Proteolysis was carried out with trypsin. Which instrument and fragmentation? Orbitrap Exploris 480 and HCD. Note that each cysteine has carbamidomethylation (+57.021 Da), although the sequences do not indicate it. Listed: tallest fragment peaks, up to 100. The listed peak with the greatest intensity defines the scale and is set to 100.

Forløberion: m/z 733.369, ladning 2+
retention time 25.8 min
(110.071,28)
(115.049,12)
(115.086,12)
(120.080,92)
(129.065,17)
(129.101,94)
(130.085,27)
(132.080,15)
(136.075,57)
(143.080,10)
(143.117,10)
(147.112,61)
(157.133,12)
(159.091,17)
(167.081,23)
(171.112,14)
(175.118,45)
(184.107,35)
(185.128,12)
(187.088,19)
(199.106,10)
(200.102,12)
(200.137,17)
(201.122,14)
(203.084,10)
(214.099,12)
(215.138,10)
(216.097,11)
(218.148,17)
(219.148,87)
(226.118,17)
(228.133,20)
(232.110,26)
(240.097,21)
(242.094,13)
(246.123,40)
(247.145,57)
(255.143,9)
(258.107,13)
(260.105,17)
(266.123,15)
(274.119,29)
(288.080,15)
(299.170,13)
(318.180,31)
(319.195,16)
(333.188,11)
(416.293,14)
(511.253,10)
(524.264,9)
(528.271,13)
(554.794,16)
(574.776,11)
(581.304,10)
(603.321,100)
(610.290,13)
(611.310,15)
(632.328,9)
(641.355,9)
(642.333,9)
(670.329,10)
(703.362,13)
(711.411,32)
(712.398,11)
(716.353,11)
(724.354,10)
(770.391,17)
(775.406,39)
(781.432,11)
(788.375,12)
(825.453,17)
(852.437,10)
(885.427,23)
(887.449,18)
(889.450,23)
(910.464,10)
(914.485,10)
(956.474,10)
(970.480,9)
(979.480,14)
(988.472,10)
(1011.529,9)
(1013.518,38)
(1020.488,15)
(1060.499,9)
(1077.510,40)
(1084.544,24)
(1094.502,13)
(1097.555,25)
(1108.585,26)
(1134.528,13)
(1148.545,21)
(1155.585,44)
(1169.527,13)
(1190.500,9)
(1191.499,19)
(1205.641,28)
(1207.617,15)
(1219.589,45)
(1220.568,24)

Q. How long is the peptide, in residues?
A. It contains 13 residues.

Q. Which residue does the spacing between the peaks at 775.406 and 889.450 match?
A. Observed difference: 114.044. Matching residue: asparagine (N). Residue mass: 114.043.

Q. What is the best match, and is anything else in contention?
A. FVAAGMNPM(ox)DLKR [very high, 99%]

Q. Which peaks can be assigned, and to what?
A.
m/z 120.08: imm(F)
m/z 175.12: y1
m/z 200.10: internal AAG
m/z 219.15: a2
m/z 247.15: b2
m/z 260.11: internal AGM
m/z 299.17: internal VAAG
m/z 318.18: b3
m/z 416.29: y3
m/z 574.78: y10 2+
m/z 610.29: y11 2+
m/z 711.41: y6-CH4SO
m/z 724.35: prec-H2O 2+
m/z 775.41: y6
m/z 788.38: b8
m/z 825.45: y7-CH4SO
m/z 889.45: y7
m/z 1013.52: y9-CH4SO
m/z 1020.49: y8
m/z 1077.51: y9
m/z 1084.54: y10-CH4SO
m/z 1148.55: y10
m/z 1155.59: y11-CH4SO
m/z 1219.59: y11

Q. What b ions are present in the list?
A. b2, b3 and b8.

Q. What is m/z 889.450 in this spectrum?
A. m/z 889.450 is labelled y7, which refers to the last 7 residues (NPMDLKR), charge 1+.

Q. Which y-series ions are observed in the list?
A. y1, y3, y6, y7, y8, y9, y10 and y11.

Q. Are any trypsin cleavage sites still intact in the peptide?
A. The chain stayed uncut after K12, which makes 1.